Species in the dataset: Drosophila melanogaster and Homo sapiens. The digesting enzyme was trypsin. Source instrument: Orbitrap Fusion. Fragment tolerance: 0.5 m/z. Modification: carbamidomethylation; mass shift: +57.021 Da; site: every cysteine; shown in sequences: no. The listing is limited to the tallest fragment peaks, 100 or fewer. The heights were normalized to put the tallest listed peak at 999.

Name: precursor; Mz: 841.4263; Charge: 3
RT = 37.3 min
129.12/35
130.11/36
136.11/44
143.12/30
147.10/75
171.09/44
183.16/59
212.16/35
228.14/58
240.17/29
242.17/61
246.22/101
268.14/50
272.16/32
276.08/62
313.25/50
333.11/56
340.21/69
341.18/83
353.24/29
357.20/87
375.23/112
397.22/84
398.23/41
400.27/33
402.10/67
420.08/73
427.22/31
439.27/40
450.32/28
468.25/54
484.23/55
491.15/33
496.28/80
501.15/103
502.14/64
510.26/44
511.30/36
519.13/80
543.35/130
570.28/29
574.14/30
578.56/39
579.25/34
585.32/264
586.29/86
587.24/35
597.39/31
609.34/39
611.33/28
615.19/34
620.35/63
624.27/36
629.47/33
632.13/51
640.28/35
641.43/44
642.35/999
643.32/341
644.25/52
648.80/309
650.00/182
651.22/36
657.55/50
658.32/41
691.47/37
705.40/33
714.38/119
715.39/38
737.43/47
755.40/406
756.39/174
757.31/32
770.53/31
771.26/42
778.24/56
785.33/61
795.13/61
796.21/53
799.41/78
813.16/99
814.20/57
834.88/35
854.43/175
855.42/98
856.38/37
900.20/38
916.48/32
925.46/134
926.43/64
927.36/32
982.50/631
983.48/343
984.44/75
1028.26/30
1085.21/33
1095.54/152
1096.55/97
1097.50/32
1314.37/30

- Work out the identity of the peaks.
  147.10 → y1+
246.22 → y2+
375.23 → y3+
585.32 → y5+
642.35 → y6+
755.40 → y7+
854.43 → y8+
925.46 → y9+
982.50 → y10+
276.08 → b2+
333.11 → b3+
420.08 → b4+
519.13 → b5+
813.16 → b7+
900.20 → b8+
1028.26 → b9+
543.35 → b10++
1314.37 → b13+
714.38 → b14++
228.14 → y2-H2O+
357.20 → y3-H2O+
737.43 → y7-H2O+
501.15 → b5-H2O+
632.13 → b6-H2O+
648.80 → b13-H2O++
1095.54 → y11+ or y22++
586.29 → y5+ iso1
643.32 → y6+ iso1
756.39 → y7+ iso1
814.20 → b7+ iso1
926.43 → y9+ iso1
983.48 → y10+ iso1

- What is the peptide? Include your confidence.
  CDGSVMYSQGATGLIGAVLGPIEVK (0.99)

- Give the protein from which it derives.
  GM01970p (Rrp46, Q95TW1, Drosophila melanogaster), residues 27 to 51.

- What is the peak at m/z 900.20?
  The annotation at m/z 900.20 is b8+, which stands for the first 8 residues (CDGSVMYS), charge 1+.

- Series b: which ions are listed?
  b2, b3, b4, b5, b7, b8, b9, b10, b13 and b14.